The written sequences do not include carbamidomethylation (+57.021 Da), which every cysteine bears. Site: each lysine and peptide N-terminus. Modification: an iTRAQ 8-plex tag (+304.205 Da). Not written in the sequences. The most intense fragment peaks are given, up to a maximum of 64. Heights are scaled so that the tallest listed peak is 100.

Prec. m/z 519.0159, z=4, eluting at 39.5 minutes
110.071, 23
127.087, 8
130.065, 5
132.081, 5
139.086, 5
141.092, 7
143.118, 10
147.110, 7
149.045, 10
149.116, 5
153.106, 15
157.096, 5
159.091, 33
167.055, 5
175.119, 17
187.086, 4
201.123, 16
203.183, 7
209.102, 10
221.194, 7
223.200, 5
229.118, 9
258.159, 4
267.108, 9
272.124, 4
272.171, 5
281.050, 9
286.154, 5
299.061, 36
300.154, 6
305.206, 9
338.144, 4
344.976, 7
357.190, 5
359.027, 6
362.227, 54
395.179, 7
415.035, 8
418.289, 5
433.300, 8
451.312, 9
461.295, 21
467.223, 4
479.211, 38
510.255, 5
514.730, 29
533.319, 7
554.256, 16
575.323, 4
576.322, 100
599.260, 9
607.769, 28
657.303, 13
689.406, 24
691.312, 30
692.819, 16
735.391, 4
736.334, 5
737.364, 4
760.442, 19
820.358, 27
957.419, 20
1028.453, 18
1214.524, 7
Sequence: GVDLAVWAHEHSYER (near certain)
Modified residues: only the fixed ones
Elemental formula: C86[13C]7H137N26[15N]O27
Monoisotopic mass: 2072.0382 Da
Intensity explained: 72%
Backbone bonds with an ion: 13 of 14
Precursor neutral mass: 2072.034 Da
Termini: one end was not made by the enzyme
Ion assignments: 576.322 = b(3), 362.227 = b(1), 479.211 = y(7)^2, 159.091 = imm W, 691.312 = y(5), 514.730 = y(8)^2, 607.769 = y(9)^2, 820.358 = y(6), 689.406 = b(4), 110.071 = imm H, 461.295 = b(2), 957.419 = y(7), 760.442 = b(5), 1028.453 = y(8), 175.119 = y(1), 692.819 = y(11)^2, 201.123 = DL-28 internal, 554.256 = y(4), 657.303 = y(10)^2, 209.102 = AH internal, 599.260 = y(9)-17^2, 267.108 = HE internal, 229.118 = DL internal, 433.300 = a(2), 395.179 = WAH internal, 1214.524 = y(9), 300.154 = DLA internal, 286.154 = y(2)-18, 357.190 = AVW internal, 338.144 = AHE internal, 467.223 = y(3)

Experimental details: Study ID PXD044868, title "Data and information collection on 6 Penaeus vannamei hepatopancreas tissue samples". Species of origin: Penaeus vannamei. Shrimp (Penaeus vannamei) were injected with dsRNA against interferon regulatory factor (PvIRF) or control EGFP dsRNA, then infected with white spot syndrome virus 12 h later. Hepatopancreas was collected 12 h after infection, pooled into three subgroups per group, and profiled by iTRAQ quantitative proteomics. The sample: material: hepatopancreas; treatment: white spot syndrome virus infection; time: 12 h post infection. Proteolytic enzyme: trypsin. Recorded on Q Exactive HF.